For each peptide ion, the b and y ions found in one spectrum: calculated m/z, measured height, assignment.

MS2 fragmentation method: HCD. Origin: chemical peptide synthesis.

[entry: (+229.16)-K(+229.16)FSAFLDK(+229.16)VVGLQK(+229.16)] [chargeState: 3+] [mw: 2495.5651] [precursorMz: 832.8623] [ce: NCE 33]
#m/z, Height, label
376.28, 20.00, y(1)
504.33, 10.00, y(2)
587.43, 10.00, b(1)
615.42, 100.00, y(7)^2
674.44, 30.00, y(4)
773.51, 20.00, y(5)
813.01, 20.00, b(8)^2
862.54, 30.00, b(9)^2
912.07, 39.99, b(10)^2
940.58, 10.00, b(11)^2
997.13, 10.00, b(12)^2
1061.16, 10.00, b(13)^2
1267.75, 30.00, b(7)

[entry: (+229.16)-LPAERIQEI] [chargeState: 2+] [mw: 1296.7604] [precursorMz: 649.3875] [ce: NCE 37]
#m/z, Height, label
132.10, 5.00, y(1)
343.25, 81.01, b(1)
389.20, 2.00, y(3)
398.75, 15.00, b(5)^2
440.31, 1.00, b(2)
455.29, 2.00, b(6)^2
478.26, 1.00, y(8)^2
511.34, 11.00, b(3)
519.32, 6.00, b(7)^2
583.84, 13.00, b(8)^2
658.39, 11.00, y(5)
787.43, 2.00, y(6)
858.47, 3.00, y(7)
955.52, 100.00, y(8)

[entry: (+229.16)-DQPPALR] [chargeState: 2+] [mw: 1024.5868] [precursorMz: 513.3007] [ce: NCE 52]
#m/z, Height, label
175.12, 60.99, y(1)
288.20, 5.00, y(2)
345.20, 56.98, b(1)
359.24, 2.00, y(3)
456.29, 9.00, y(4)
473.26, 100.00, b(2)
553.35, 14.00, y(5)
570.31, 14.00, b(3)
667.36, 2.00, b(4)
681.40, 14.00, y(6)
738.40, 3.00, b(5)